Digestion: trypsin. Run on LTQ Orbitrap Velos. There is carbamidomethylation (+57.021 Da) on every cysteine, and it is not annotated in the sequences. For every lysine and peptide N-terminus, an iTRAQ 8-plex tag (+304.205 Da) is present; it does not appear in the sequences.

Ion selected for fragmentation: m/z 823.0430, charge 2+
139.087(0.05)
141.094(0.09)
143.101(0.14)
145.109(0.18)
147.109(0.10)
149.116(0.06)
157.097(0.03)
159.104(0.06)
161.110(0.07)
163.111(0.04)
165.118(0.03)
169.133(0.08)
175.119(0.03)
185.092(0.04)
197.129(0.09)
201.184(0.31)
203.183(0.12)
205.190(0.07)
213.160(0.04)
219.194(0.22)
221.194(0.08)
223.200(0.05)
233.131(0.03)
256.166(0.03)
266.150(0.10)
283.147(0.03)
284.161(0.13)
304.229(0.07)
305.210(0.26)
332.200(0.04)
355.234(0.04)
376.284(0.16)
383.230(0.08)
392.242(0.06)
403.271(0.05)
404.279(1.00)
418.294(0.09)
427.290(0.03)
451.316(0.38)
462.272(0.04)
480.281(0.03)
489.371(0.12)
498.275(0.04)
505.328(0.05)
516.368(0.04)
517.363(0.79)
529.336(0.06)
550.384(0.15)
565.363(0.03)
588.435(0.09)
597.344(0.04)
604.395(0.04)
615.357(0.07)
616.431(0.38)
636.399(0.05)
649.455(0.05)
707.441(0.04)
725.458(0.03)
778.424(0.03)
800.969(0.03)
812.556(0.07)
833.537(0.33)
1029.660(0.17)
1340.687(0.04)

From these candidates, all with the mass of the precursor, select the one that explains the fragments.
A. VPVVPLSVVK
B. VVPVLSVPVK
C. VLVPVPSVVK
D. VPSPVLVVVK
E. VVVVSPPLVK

C. Series b and y, matched ions: 4 for A, 5 for B, 9 for C, 4 for D and 3 for E.

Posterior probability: 99%
Peak labels:
451.316,y1
550.384,y2
649.455,y3
833.537,y5
1029.660,y7
404.279,b1
517.363,b2
616.431,b3
812.556,b5
376.284,a1
489.371,a2
588.435,a3
157.097,internal-PS-CO
169.133,internal-VP-CO
185.092,internal-PS
197.129,internal-VP
213.160,internal-LV
266.150,internal-VPS-H2O
284.161,internal-VPS
383.230,internal-VPSV
480.281,internal-PVPSV
305.210,tag ion